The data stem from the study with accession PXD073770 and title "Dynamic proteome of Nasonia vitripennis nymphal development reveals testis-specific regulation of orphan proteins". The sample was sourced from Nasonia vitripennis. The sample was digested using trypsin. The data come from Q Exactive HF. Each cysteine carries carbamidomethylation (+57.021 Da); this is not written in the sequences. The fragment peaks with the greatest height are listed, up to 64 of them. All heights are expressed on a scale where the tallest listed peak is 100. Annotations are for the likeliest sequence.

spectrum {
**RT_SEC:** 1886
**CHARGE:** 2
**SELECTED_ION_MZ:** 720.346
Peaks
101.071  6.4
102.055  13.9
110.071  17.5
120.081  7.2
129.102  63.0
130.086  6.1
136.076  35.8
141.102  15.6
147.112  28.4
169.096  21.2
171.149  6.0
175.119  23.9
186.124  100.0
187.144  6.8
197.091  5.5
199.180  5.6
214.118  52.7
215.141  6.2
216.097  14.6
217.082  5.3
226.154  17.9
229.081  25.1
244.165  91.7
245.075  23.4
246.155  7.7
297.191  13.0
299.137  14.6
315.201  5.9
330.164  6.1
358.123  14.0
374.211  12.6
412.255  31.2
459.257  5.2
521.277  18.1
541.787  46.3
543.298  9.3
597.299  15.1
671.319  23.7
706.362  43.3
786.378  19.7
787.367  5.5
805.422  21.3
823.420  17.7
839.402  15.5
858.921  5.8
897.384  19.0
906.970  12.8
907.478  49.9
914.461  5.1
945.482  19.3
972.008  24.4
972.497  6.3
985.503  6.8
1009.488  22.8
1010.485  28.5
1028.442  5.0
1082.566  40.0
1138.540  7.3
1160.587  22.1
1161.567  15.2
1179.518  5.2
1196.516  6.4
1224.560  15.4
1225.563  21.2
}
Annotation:
147.112  y1
244.165  y2
315.201  y3
412.255  y4
543.298  y5
786.378  y7
914.461  y8
985.503  y9
1082.566  y10
541.787  y10 2+
229.081  b2
358.123  b3
897.384  b8
1028.442  b9
1196.516  b11
129.102  y1-H2O
130.086  y1-NH3
226.154  y2-H2O
297.191  y3-H2O
597.299  y11-H2O 2+
671.319  internal PAKNEM
102.055  imm. E
Match: [Acetyl]-ADEPAKNEMPAPK (0.99)
Modifications: acetylation on the N-terminus | Bonds covered: 10 of 12 | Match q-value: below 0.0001 | Source protein: Suppressor of G2 allele of SKP1 (100113998, A0A7M7HA11) | Taxon: Nasonia vitripennis | Observed mass: 1438.677 Da
Probably co-isolated: NVSQGM[Oxidation]VGQFQAR (2+, m/z 719.34): y1 175.119, b2 214.118, y2 246.155, y3 374.211, y4 521.277, y6 706.362, y9 1009.488